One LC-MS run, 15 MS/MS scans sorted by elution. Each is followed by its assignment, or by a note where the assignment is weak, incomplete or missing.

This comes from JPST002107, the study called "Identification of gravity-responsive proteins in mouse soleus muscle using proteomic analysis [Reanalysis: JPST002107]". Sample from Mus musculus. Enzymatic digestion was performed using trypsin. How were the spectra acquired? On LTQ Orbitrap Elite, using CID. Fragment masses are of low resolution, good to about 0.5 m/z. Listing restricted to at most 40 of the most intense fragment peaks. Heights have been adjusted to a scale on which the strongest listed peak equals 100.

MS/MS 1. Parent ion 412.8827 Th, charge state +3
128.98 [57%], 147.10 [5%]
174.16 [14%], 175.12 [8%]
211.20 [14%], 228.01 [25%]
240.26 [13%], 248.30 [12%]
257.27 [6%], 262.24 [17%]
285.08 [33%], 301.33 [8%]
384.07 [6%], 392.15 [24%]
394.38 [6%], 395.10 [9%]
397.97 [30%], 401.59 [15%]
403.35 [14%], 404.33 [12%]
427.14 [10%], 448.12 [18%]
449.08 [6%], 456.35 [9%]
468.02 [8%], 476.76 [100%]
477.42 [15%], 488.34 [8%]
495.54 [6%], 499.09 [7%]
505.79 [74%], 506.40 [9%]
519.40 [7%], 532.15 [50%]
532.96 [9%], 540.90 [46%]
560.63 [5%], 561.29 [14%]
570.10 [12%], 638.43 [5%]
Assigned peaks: 128.98 [a1], 262.24 [y2], 285.08 [b2], 384.07 [b3], 395.10 [b6++], 427.14 [y7++], 448.12 [y4], 449.08 [y4 iso1], 476.76 [y8++], 488.34 [b8++], 532.15 [b9++], 540.90 [y9++]
Call: [Carbamidomethyl]-VQVNYKGESR
Assignment confidence: medium, 80%
Close rivals: something else, very low, 20%

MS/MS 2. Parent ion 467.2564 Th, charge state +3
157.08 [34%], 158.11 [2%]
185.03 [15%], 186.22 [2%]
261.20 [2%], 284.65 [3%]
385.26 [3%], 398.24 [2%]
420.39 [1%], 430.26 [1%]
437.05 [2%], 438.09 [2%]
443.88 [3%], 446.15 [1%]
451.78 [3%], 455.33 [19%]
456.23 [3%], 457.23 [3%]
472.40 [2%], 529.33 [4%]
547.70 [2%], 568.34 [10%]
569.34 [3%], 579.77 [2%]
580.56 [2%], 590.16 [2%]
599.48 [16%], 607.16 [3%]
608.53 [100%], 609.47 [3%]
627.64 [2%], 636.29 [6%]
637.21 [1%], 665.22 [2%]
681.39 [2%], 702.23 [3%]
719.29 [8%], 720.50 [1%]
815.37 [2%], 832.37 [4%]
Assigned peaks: 157.08 [a2], 185.03 [b2], 385.26 [b8++], 529.33 [y9++], 599.48 [y11-H2O++], 608.53 [y11++]
Call: ALGTNPTNAEVK[Carbamidomethyl]K
Assignment confidence: low, 55%
Close rivals: ALGTNPTNAE[Carbamidomethyl]VKK, very low, 15%; something else, very low, 30%
Positional isomers that this scan does not fully resolve.

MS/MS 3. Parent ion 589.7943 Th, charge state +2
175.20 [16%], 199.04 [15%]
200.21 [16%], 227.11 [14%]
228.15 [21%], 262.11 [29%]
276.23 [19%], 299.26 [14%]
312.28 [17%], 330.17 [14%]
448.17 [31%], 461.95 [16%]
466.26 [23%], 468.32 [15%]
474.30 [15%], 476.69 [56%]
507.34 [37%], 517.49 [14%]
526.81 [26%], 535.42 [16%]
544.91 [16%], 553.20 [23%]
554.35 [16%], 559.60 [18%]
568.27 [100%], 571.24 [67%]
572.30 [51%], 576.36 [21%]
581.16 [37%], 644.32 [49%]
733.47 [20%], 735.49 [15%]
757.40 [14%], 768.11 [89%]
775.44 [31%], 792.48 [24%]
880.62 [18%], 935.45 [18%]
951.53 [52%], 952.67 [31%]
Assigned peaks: 175.20 [y1], 227.11 [b2], 276.23 [y2], 330.17 [y3-NH3], 476.69 [y7++], 507.34 [y4], 581.16 [parent-H2O++], 792.48 [y6], 935.45 [y7-NH3]
Call: ILC[Carbamidomethyl]NK[Carbamyl]C[Carbamidomethyl]ATR
Assignment confidence: fairly high, 85%
Close rivals: something else, very low, 15%
Modifications: carbamidomethylation on C3, carbamylation on K5 and carbamidomethylation on C6
Matched intensity: 21%
Backbone bonds with an ion: 5 of 8

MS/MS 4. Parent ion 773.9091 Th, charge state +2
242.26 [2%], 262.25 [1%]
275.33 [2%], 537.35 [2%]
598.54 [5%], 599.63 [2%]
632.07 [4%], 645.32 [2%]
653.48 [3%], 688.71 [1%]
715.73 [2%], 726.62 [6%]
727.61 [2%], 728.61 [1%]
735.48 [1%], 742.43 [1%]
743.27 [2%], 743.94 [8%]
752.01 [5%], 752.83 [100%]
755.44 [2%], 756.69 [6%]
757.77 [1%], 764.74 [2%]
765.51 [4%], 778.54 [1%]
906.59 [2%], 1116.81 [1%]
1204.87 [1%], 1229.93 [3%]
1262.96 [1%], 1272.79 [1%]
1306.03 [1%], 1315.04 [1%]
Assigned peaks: 275.33 [y2], 598.54 [y5], 599.63 [y5 iso1], 653.48 [y10++]
Call: LQTC[Carbamidomethyl]C[Carbamidomethyl]DK[Carbamyl]PLLKK
Assignment confidence: very low, 15%
Close rivals: [Carbamyl]-LQTC[Carbamidomethyl]C[Carbamidomethyl]DKPLLKK, very low, 10%; LQTC[Carbamidomethyl]C[Carbamidomethyl]DKPLLK[Carbamyl]K, very low, 5%; something else, medium, 70%
Positional isomers that this scan does not fully resolve.

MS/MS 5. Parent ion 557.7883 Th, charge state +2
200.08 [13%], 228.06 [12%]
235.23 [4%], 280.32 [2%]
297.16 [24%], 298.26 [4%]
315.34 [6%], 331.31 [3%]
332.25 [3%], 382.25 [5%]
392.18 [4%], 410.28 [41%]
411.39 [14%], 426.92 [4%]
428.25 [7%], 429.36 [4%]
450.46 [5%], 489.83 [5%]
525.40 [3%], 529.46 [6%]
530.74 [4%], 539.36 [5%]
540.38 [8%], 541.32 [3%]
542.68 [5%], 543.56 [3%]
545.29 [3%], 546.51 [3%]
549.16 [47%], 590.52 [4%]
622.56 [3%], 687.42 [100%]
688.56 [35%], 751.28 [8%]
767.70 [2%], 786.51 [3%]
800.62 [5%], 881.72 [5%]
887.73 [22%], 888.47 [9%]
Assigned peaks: 200.08 [a2], 228.06 [b2], 297.16 [b3-H2O], 315.34 [b3], 410.28 [b4-H2O], 411.39 [b4-H2O iso1], 428.25 [b4], 525.40 [b5], 549.16 [parent-H2O++], 590.52 [y5], 622.56 [b6], 687.42 [y6], 688.56 [y6 iso1], 800.62 [y7], 887.73 [y8]
Call: [Carbamidomethyl]-GLSLPPAC[Carbamidomethyl]SR
Assignment confidence: low, 60%
Close rivals: something else, low, 40%

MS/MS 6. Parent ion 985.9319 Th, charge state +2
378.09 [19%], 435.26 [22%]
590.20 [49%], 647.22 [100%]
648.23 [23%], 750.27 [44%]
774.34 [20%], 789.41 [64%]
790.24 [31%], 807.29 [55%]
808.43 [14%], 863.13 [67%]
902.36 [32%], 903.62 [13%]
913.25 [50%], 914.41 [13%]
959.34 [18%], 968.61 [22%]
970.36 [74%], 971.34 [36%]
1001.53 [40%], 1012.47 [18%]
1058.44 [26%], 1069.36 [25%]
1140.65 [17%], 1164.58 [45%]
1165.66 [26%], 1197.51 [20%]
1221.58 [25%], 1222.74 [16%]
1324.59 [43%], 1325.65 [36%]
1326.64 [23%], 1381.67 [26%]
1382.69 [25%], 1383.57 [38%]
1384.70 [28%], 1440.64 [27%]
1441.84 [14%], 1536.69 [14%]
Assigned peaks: 435.26 [y3], 647.22 [y5], 648.23 [y5 iso1], 774.34 [b6], 789.41 [y12++], 807.29 [y6], 808.43 [y6 iso1], 863.13 [y13++], 902.36 [b7], 903.62 [y14-H2O++], 970.36 [y7], 971.34 [y7 iso1], 1001.53 [b8], 1069.36 [y8], 1164.58 [b9], 1165.66 [b9 iso1], 1197.51 [y9], 1324.59 [b10], 1325.65 [b10 iso1], 1440.64 [y11], 1441.84 [y11 iso1], 1536.69 [b12]
Call: FVFHNEQVYC[Carbamidomethyl]PDC[Carbamidomethyl]AK[Carbamidomethyl]
Assignment confidence: low, 50%
Close rivals: FVFHNEQVYC[Carbamidomethyl]PD[Carbamidomethyl]C[Carbamidomethyl]AK, very low, 20%; something else, very low, 30%
Positional isomers that this scan does not fully resolve.

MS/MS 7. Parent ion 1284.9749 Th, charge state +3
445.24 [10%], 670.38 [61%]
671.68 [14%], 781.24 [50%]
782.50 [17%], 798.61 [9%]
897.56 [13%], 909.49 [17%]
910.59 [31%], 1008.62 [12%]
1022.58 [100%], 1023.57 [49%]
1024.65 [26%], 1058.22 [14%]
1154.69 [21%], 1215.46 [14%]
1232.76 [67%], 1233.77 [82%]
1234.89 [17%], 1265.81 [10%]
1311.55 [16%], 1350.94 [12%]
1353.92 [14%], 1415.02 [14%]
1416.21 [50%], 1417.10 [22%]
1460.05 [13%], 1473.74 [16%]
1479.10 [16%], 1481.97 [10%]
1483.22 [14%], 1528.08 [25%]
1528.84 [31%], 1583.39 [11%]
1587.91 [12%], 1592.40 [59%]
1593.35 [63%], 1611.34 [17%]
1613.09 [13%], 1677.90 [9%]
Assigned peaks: 445.24 [y4], 670.38 [y6], 798.61 [y7], 897.56 [y8], 909.49 [b9], 1008.62 [y9-NH3], 1022.58 [b10 or b19++], 1058.22 [b20++], 1154.69 [y10], 1232.76 [b12], 1311.55 [y23++], 1353.92 [y12], 1415.02 [b26++], 1416.21 [y25++], 1479.10 [b27++], 1481.97 [y13], 1583.39 [b29-H2O++], 1587.91 [b15], 1592.40 [b29++]
Call: KGSPDQPQALPLPEQ[Deamidated]AQEQAQEQAQEQVQPKPLES
Assignment confidence: very low, 25%
Close rivals: KGSPDQPQALPLPEQAQ[Deamidated]EQAQEQAQEQVQPKPLES, very low, 15%; KGSPDQPQALPLPEQAQEQ[Deamidated]AQEQAQEQVQPKPLES, very low, 15%; KGSPDQPQALPLPEQAQEQAQ[Deamidated]EQAQEQVQPKPLES, very low, 5%; something else, low, 40%
Positional isomers that this scan does not fully resolve.

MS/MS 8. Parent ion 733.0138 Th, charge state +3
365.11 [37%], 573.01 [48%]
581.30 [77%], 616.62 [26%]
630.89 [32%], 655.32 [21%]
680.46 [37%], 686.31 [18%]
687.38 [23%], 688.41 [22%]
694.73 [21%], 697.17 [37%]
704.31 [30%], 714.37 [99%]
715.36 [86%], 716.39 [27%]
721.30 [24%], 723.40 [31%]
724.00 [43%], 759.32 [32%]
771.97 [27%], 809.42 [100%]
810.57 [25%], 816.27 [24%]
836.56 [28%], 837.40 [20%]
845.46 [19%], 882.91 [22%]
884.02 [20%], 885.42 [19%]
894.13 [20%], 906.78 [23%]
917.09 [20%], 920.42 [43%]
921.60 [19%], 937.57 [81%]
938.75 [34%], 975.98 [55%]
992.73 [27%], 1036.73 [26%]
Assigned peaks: 365.11 [y3], 581.30 [y5], 630.89 [b10++], 655.32 [b5], 680.46 [y6], 694.73 [b11++ or y12-H2O++], 759.32 [b12++], 771.97 [y13++], 809.42 [y7], 810.57 [y7 iso1], 836.56 [y14++], 845.46 [b7-H2O], 894.13 [y15++], 917.09 [b15++], 937.57 [y8], 938.75 [y8 iso1], 975.98 [y16++], 1036.73 [y9]
Call: C[Carbamidomethyl]SYDEHAK[Carbamidomethyl]LVQEVTDFAK
Assignment confidence: low, 45%
Close rivals: C[Carbamidomethyl]SYDEH[Carbamidomethyl]AKLVQEVTDFAK, very low, 25%; something else, very low, 30%
Positional isomers that this scan does not fully resolve.

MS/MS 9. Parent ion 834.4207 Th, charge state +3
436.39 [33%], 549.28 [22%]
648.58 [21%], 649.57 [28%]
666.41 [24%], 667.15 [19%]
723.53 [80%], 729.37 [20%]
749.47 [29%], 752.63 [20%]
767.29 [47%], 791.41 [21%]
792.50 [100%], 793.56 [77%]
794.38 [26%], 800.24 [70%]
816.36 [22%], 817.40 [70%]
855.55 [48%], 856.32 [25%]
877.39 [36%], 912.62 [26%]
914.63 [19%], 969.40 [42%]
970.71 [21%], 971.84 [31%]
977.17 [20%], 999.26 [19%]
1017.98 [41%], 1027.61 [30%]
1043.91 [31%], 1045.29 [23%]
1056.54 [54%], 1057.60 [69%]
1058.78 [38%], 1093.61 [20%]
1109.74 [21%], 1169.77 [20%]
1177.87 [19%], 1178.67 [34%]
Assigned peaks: 436.39 [y3], 549.28 [y4], 667.15 [b13++], 723.53 [b14++], 749.47 [y6], 767.29 [b15++], 792.50 [b8], 855.55 [y15++], 877.39 [b17++], 912.62 [y7], 969.40 [y8], 977.17 [b19++], 1056.54 [y9], 1169.77 [y10]
Call: SGRPSPPIPQEN[Deamidated]AISGYSLLTC[Carbamidomethyl]R
Assignment confidence: low, 60%
Close rivals: SGRPSPPIPQ[Deamidated]ENAISGYSLLTC[Carbamidomethyl]R, very low, 25%; something else, very low, 15%
Positional isomers that this scan does not fully resolve.

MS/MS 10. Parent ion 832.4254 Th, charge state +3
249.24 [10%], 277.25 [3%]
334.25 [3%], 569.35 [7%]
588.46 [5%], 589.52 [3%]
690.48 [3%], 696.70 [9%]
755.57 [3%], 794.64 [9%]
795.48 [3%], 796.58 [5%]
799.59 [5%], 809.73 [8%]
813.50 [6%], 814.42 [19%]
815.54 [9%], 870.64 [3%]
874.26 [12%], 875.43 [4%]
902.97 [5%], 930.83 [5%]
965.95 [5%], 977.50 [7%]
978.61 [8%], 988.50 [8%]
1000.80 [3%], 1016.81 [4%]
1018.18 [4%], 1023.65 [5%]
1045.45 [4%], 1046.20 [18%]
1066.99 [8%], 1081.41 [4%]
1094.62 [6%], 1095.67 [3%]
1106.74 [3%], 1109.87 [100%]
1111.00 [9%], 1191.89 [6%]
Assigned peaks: 249.24 [a2], 277.25 [b2], 334.25 [b3], 696.70 [y12++], 794.64 [y21+++], 813.50 [b15-H2O++], 874.26 [y15++], 977.50 [b18-H2O++], 988.50 [y17++], 1046.20 [y18++], 1109.87 [y20++], 1191.89 [y21++]
Call: IYGADDIELLPEAQN[Deamidated]KAEIYTK
Assignment confidence: low, 55%
Close rivals: IYGADDIELLPEAQ[Deamidated]NKAEIYTK, very low, 25%; something else, very low, 20%
Positional isomers that this scan does not fully resolve.

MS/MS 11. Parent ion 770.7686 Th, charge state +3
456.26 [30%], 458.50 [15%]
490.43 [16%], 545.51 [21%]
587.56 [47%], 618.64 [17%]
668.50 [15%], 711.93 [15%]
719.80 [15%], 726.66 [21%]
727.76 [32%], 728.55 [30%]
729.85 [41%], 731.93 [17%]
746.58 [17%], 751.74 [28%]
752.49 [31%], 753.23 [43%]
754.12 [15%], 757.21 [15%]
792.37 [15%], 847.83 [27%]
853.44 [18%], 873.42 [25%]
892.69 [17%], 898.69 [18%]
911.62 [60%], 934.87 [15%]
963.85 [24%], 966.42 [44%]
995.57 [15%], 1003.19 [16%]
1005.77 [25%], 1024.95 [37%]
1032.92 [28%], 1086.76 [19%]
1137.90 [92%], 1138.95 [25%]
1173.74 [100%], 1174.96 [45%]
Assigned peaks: 458.50 [b3], 587.56 [y10++], 668.50 [b5], 729.85 [y6], 892.69 [y7], 911.62 [b7], 963.85 [y8], 1024.95 [b8], 1137.90 [b9], 1138.95 [b9 iso1], 1173.74 [y10]
Call: [Carbamidomethyl]-MLRPLNELLPLAYIEDPKK
Assignment confidence: low, 50%
Close rivals: M[Carbamidomethyl]LRPLNELLPLAYIEDPKK, very low, 10%; something else, low, 40%
Positional isomers that this scan does not fully resolve.

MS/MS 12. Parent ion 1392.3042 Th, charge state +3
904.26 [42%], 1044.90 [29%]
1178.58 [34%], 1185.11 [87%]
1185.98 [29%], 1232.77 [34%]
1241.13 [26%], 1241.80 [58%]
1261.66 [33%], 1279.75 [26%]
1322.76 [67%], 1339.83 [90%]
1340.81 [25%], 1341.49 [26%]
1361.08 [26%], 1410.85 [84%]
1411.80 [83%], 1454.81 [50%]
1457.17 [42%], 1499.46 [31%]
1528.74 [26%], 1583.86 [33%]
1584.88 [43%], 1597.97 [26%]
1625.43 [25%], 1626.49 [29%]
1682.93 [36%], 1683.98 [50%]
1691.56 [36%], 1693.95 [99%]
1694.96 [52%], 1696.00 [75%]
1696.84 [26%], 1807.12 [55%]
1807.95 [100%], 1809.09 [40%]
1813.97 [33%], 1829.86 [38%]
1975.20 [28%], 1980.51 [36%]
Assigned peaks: 904.26 [b16++], 1044.90 [b19++], 1178.58 [b10], 1241.13 [y22++], 1261.66 [b11-H2O], 1279.75 [b11], 1322.76 [y35+++ or y11-NH3], 1339.83 [y11], 1340.81 [y11 iso1], 1361.08 [b25++], 1410.85 [b12], 1411.80 [b12 iso1], 1454.81 [y12], 1583.86 [y13], 1682.93 [y14], 1693.95 [b15], 1694.96 [b15 iso1], 1807.12 [b16], 1829.86 [y15], 1975.20 [b18 or y35-NH3++]
Call: AHC[Carbamidomethyl]LSEVEHDTMPADLPAIAADFVEDQEVC[Carbamidomethyl]KNYAEAK as its M+1 isotope
Assignment confidence: very low, 35%
Close rivals: AHC[Carbamidomethyl]LSEVEHDTMPADLPAIAADFVEDQEVC[Carbamidomethyl]KN[Deamidated]YAEAK, very low, 10%; something else, low, 55%
Either deamidation, or the instrument picked a heavier isotope.

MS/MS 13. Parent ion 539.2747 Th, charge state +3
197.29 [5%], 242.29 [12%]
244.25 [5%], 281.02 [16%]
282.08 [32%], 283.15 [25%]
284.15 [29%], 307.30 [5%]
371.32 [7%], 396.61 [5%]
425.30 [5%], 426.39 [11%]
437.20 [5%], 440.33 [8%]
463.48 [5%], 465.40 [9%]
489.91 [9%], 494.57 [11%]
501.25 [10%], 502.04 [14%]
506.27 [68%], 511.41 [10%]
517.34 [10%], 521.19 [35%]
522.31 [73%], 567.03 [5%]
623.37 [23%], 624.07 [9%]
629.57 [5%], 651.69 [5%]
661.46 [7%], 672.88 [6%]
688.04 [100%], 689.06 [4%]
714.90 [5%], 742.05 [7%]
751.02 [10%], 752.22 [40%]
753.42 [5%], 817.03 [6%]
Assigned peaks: 242.29 [b2], 371.32 [b3], 567.03 [y10++], 623.37 [y11++], 688.04 [y12++], 752.22 [y13++]
Call: LQELQ[Deamidated]EAADELDLK
Assignment confidence: fairly high, 90%
Modifications: deamidation on Q5
Matched intensity: 28%
Backbone bonds with an ion: 4 of 13

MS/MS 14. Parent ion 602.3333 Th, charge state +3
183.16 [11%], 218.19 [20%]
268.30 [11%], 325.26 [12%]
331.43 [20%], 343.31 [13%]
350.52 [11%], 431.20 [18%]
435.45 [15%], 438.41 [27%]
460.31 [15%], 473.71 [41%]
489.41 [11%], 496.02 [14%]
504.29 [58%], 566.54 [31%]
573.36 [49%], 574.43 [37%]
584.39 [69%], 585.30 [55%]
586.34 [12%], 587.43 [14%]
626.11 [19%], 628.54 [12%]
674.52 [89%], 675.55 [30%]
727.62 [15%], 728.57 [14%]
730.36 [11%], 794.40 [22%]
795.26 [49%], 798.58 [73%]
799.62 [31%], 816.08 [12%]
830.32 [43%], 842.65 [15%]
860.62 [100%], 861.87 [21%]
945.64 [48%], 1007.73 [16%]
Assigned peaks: 218.19 [y2], 331.43 [y3], 431.20 [y7++], 473.71 [b8++], 504.29 [y8++], 566.54 [b9++], 573.36 [y5], 628.54 [b5], 674.52 [y6], 675.55 [y6 iso1], 727.62 [b6], 794.40 [b13++], 798.58 [b7], 799.62 [b7 iso1], 830.32 [b14++], 860.62 [y7], 945.64 [b8], 1007.73 [y8]
Call: [Carbamidomethyl]-LKAEEVAFWTELLAK
Assignment confidence: very low, 35%
Close rivals: LK[Carbamidomethyl]AEEVAFWTELLAK, very low, 20%; LKAEE[Carbamidomethyl]VAFWTELLAK, very low, 5%; LKAE[Carbamidomethyl]EVAFWTELLAK, very low, 5%; something else, very low, 35%
Positional isomers that this scan does not fully resolve.

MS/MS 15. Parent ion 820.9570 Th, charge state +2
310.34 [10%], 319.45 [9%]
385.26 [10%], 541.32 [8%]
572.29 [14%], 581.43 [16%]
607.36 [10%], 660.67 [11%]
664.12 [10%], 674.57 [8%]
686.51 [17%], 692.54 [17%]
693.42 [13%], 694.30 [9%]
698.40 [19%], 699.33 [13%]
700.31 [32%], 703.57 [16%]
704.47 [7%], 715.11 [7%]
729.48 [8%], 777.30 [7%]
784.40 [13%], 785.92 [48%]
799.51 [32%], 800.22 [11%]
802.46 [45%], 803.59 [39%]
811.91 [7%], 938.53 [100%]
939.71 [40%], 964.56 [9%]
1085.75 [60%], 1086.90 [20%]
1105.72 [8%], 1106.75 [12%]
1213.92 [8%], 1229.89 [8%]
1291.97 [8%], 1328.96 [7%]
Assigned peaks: 310.34 [y2], 581.43 [y5], 607.36 [y10++], 686.51 [b6-NH3], 703.57 [b6], 704.47 [b6 iso1], 811.91 [parent-H2O++], 938.53 [y8], 939.71 [y8 iso1], 1085.75 [y9], 1086.90 [y9 iso1], 1213.92 [y10], 1328.96 [y11]
Call: [Carbamyl]-GLVDKFPLFTAVYK
Assignment confidence: medium, 75%
Close rivals: GLVDK[Carbamyl]FPLFTAVYK, very low, 5%; something else, very low, 20%
Positional isomers that this scan does not fully resolve.